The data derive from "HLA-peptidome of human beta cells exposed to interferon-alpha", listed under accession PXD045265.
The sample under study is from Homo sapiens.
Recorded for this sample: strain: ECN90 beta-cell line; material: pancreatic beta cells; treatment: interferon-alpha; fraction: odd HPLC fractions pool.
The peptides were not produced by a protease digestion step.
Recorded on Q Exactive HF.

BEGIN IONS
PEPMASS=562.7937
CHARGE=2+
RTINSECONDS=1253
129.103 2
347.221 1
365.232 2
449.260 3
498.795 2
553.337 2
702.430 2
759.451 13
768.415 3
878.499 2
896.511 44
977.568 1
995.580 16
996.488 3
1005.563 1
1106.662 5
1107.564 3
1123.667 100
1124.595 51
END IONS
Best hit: KTFDSSRQR
Confidence: 60%
Could also be: something else (prob. 40%)
Precursor neutral mass: 1123.573 Da
Peak identities:
y8 996.488
Another precursor seems to contribute: KVHGSLARAGK (2+, m/z 562.34): b3 365.232, y7 702.430, y8 759.451, y9 896.511, b10 977.568, y10 995.580